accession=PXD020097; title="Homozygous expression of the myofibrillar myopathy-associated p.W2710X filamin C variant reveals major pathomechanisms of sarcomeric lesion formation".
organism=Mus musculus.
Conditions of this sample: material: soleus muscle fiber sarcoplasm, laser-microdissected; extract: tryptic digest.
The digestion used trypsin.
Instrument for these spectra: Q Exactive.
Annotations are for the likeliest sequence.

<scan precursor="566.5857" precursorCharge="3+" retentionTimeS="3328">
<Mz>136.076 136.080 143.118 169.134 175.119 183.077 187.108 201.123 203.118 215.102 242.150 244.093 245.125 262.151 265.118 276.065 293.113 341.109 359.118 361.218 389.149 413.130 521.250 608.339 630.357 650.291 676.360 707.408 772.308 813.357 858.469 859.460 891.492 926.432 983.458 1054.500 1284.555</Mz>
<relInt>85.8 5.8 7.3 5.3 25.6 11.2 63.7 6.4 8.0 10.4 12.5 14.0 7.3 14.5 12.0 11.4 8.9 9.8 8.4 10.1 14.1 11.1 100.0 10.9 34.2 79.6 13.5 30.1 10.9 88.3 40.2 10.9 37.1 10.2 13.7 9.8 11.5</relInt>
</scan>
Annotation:
| m/z | ion |
|---|---|
| 175.119 | y(1) |
| 262.151 | y(2) |
| 361.218 | y(3) |
| 521.250 | y(4) |
| 650.291 | y(5) |
| 813.357 | y(6) |
| 926.432 | y(7) |
| 983.458 | y(8) |
| 1054.500 | y(9) |
| 1284.555 | y(11) |
| 215.102 | b(2) |
| 772.308 | b(8) |
| 245.125 | y(2)-NH3 |
| 187.108 | a(2) |
| 242.150 | internal AGL |
| 244.093 | internal QD |
| 265.118 | internal YE-CO |
| 293.113 | internal YE |
| 359.118 | internal QDD |
| 389.149 | internal EC(cam)V |
| 136.076 | imm(Y) |
Top hit: DVAQDDAGLYEC(cam)VSR
Reliability: very strong
Runners-up: none found
Modified residues: carbamidomethylation on C12
Elemental formula: C69H108N20O28S
Error: -0.6 ppm
Explained intensity: 71%
Backbone bonds with an ion: 11 of 14
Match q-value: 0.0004
Protein: Obscurin (Obscn, A2AAJ9)
Taxon: Mus musculus
Precursor neutral mass: 1696.735 Da
Residues the ladder does not order: D1-V2, A3-Q4